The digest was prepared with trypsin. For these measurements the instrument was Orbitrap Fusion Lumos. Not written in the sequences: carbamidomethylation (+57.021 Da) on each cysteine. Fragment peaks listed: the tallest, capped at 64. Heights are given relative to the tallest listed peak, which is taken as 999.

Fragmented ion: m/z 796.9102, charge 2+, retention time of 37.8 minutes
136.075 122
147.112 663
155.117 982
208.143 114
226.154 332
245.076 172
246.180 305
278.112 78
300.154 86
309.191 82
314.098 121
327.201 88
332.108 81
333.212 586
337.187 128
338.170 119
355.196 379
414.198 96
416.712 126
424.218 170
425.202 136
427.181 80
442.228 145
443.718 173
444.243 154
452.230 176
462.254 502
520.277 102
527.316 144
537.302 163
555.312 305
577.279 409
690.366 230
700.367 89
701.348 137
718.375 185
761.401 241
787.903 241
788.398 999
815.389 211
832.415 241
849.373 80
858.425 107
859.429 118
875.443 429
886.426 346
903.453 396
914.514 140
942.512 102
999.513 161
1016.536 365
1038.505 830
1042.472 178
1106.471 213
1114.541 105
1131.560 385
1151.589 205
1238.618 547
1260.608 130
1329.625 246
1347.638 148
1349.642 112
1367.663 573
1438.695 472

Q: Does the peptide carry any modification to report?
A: Yes, the following: an acetaldehyde adduct on the N-terminus.

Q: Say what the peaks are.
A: 136.075: imm. Y | 147.112: y1+ | 155.117: b1+ | 208.143: b2-H2O+ | 226.154: b2+ | 245.076: internal DE | 246.180: y2+ | 278.112: internal YN | 300.154: internal ALD | 314.098: internal DES-H2O | 327.201: a3+ | 332.108: internal DES | 333.212: y3+ | 337.187: b3-H2O+ | 338.170: b3-NH3+ | 355.196: b3+ | 414.198: internal NALD | 416.712: b7++ | 424.218: b4-H2O+ | 425.202: b4-NH3+ | 442.228: b4+ | 443.718: b8-NH3++ | 444.243: y4-H2O+ | 452.230: b8++ | 462.254: y4+ | 527.316: a5+ | 537.302: b5-H2O+ | 555.312: b5+ | 577.279: y5+ | 690.366: y6+ | 700.367: b6-H2O+ | 701.348: b6-NH3+ | 718.375: b6+ | 761.401: y7+ | 787.903: precursor-H2O++ | 788.398: precursor-NH3++ | 815.389: b7-NH3+ | 832.415: b7+ | 858.425: y8-NH3+ | 859.429: y8-NH3+ 13C | 875.443: y8+ | 886.426: b8-NH3+ | 903.453: b8+ | 999.513: b9-NH3+ | 1016.536: b9+ | 1038.505: y9+ | 1114.541: b10-NH3+ | 1131.560: b10+ | 1151.589: y10+ | 1238.618: y11+ | 1260.608: b11+ | 1329.625: b12-H2O+ | 1347.638: b12+ | 1349.642: y12-H2O+ | 1367.663: y12+ | 1438.695: y13+

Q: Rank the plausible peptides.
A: [Delta:H(2)C(2)]-KAESLYNALDESVK
Probability: 0.90

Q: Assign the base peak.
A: At m/z 788.398 the ion is precursor-NH3++, which denotes the whole peptide after loss of ammonia.

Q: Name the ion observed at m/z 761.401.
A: The annotation at m/z 761.401 is y7+, which stands for the last 7 residues (ALDESVK), charge 1+.